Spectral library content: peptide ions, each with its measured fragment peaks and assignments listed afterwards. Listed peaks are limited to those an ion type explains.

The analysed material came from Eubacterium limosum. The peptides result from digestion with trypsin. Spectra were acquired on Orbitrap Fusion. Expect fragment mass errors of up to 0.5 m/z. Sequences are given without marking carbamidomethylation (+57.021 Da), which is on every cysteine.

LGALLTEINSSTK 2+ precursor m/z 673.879
242.25	6	b3
327.21	12	a4
335.35	6	y3
355.20	23	b4
422.32	8	y4
440.38	18	a5 or y8 2+
468.37	28	b5
536.38	22	y5
551.35	10	b6-H2O
569.39	8	b6
579.93	5	y11-H2O 2+
649.30	26	y6
650.38	6	y6 iso1
665.12	46	p-H2O 2+
680.37	11	b7-H2O
698.46	7	b7
778.51	28	y7
779.50	13	y7 iso1
793.53	6	b8-H2O
811.47	13	b8
879.46	100	y8
880.51	41	y8 iso1
992.51	47	y9
993.58	18	y9 iso1
Assignment confidence: 99%

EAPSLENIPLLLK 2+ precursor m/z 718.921
260.14	4	y2
480.36	3	b5-H2O
583.45	22	y5
584.42	5	y5 iso1
619.07	100	y11 2+
696.64	3	y6
710.13	7	p-H2O 2+
810.60	9	y7
811.56	3	y7 iso1
836.48	12	b8-H2O
854.50	5	b8
939.72	19	y8
940.65	5	y8 iso1
1159.76	3	b11-H2O
Assignment confidence: 99%

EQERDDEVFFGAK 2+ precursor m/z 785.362
275.17	4	y3
422.33	8	y4
569.37	9	y5
592.49	8	y10 2+
658.33	4	b5
668.38	7	y6
721.05	13	y12 2+
755.35	4	b6-H2O
773.37	10	b6
774.37	3	b6 iso1
776.66	100	p-H2O 2+
797.44	8	y7
902.43	7	b7
912.51	4	y8
983.48	4	b8-H2O
1001.43	10	b8
1002.48	4	b8 iso1
1027.65	3	y9
1130.58	4	b9-H2O
1148.58	11	b9
1149.58	6	b9 iso1
1277.56	3	b10-H2O
1295.59	8	b10
1296.64	4	b10 iso1
1352.63	3	b11
1405.61	3	b12-H2O
1423.66	9	b12
1424.70	5	b12 iso1
Assignment confidence: 99%